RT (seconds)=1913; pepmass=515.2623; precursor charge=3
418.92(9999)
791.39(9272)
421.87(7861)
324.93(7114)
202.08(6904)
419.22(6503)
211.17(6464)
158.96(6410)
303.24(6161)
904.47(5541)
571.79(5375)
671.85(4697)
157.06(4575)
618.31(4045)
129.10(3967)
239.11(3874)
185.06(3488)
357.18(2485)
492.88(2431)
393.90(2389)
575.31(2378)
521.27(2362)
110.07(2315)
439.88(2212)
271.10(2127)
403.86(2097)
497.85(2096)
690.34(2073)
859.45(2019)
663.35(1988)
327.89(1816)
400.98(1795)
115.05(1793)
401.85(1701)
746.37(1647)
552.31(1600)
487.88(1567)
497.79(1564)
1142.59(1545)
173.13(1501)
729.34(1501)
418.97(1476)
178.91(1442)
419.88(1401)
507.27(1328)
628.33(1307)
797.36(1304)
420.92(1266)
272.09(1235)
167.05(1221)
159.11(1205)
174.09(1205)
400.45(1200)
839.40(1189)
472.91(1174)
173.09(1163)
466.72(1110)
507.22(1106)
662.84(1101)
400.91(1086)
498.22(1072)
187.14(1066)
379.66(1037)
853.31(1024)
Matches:
1. SNSITHITN(deam)GVSGGAK (0.99)
Molecular formula: C63H106N20O25
Precursor mass error: +0.8 ppm
Matched intensity: 36%
Organism: Synechocystis sp.
Neutral mass: 1542.765 Da
Residues the ladder does not order: S1-N2, G10-V11, S12-K16
Ion assignments: [(110.07, "imm. H"), (129.10, "y1-H2O"), (174.09, "a2"), (185.06, "b2-NH3"), (202.08, "b2"), (271.10, "b3-H2O"), (272.09, "b3-NH3"), (419.22, "y5"), (521.27, "y11 2+"), (571.79, "y12 2+"), (575.31, "y7"), (628.33, "y13 2+"), (662.84, "y14-H2O 2+"), (671.85, "y14 2+"), (690.34, "y8"), (791.39, "y9"), (904.47, "y10"), (1142.59, "y12")]

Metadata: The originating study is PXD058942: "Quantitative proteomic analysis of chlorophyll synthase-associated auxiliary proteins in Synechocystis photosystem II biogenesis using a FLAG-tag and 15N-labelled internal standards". Source organism: Synechocystis sp. PCC 6803. Experimental condition: strain: FLAG-ChlG/ΔchlG/ΔhliC; genotype: FLAG-tagged ChlG, chlG deletion, hliC knockout; material: thylakoid membranes; treatment: high light (300 µmol photons m-2 s-1); time: 2 h high light; medium: BG11; extract: anti-FLAG pulldown of FLAG-ChlG complexes. The protein sample was treated with trypsin for digestion. Run on Q Exactive HF.